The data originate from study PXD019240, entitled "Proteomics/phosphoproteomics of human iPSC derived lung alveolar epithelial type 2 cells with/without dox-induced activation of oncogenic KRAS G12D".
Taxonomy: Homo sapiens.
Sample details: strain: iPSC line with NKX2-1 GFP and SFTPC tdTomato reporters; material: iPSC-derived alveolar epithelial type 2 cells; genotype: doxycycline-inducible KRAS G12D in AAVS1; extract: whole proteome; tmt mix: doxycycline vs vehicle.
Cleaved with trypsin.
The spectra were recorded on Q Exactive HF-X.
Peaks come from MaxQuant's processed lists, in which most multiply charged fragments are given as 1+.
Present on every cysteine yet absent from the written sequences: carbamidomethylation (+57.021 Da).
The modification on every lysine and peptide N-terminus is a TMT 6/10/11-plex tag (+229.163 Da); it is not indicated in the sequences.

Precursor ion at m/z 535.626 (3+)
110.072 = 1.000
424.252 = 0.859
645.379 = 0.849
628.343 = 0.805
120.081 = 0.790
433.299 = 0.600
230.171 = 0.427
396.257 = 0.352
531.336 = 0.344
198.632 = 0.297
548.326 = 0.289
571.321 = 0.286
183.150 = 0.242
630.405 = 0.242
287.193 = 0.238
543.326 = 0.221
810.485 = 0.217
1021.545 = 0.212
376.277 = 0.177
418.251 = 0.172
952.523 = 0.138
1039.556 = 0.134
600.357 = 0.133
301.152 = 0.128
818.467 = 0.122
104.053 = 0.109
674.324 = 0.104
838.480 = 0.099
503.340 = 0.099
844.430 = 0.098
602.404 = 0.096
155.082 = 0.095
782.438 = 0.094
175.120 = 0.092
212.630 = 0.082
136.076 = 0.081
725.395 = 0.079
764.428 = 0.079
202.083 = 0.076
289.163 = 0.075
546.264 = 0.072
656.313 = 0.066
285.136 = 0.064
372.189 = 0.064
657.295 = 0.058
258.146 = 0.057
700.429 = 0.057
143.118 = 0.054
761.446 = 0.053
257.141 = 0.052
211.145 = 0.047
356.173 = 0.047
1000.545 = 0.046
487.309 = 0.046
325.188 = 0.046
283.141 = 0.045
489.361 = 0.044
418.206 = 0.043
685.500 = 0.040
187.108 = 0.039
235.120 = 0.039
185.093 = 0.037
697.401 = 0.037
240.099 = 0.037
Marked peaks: 175.120 is y1 +R, 289.163 is y2 +N, 418.206 is y3 +E, 546.264 is y4 +Q, 674.324 is y5 +Q, 844.430 is y7 +GI, 418.251 is b2 +ST, 531.336 is b3 +L, 630.405 is b4 +V, 761.446 is b5 +M, 818.467 is b6 +G, 656.313 is y5-H2O, 657.295 is y5-NH3, 503.340 is a3, 104.053 is imm M, 230.171 is whole tag
Possible peptides:
1. STLVMGIQQENR, 0.90
Modifications: only the fixed ones
Chemical formula: C64[13C]4H118N19[15N]O22S
Explained intensity: 18%
Bonds covered: 10 of 11
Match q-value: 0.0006
Source protein: FGFR1 oncogene partner 2 (FGFR1OP2, Q9NVK5)
Position in protein: 63-74
Observed mass: 1603.856 Da
Residues the ladder does not order: S1-T2